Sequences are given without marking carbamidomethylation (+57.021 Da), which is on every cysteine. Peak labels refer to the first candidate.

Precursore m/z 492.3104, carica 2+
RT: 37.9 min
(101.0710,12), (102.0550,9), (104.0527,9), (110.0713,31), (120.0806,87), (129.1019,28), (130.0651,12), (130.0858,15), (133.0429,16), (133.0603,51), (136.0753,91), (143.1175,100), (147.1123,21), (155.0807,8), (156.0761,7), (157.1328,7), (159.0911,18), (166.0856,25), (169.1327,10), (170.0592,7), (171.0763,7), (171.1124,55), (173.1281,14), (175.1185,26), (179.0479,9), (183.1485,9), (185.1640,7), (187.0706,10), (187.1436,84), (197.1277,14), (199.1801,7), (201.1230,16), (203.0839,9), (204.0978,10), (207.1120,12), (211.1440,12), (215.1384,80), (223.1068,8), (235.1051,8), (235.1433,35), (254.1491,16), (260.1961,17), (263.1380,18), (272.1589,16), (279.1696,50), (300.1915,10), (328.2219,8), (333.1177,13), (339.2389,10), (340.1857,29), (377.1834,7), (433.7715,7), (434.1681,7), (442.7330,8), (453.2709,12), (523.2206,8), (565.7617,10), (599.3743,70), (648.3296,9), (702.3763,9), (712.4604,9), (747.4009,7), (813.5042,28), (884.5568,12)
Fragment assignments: y1+ +K (147.1123) | y2+ +I (260.1961) | y5+ +PLE (599.3743) | y5++ (300.1915) | y6+ +L (712.4604) | y7+ +T (813.5042) | b2+ +VA (171.1124) | b3+ +T (272.1589) | y1-H2O+ (129.1019) | y1-NH3+ (130.0858) | y8-H2O++ (433.7715) | b3-H2O+ (254.1491) | a2+ (143.1175) | PLE internal (340.1857) | LPLE internal (453.2709) | E immonium (102.0550)
Putative peptide: VATLPLEIK
Confidence: firm, 99%
Elemental formula: C46H82N10O13 | Precursor error: -0.0 ppm | Bonds covered: 5 of 8 | Observed mass: 982.606 Da

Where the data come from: Sample origin: Arabidopsis thaliana. The sample: material: anthers; time: flower stage 12-15; genotype: QQS overexpression (35S:QQS-GFP); extract: anti-GFP immunoprecipitation. The proteins were cleaved with trypsin. Fragment spectra were generated by HCD and measured on LTQ.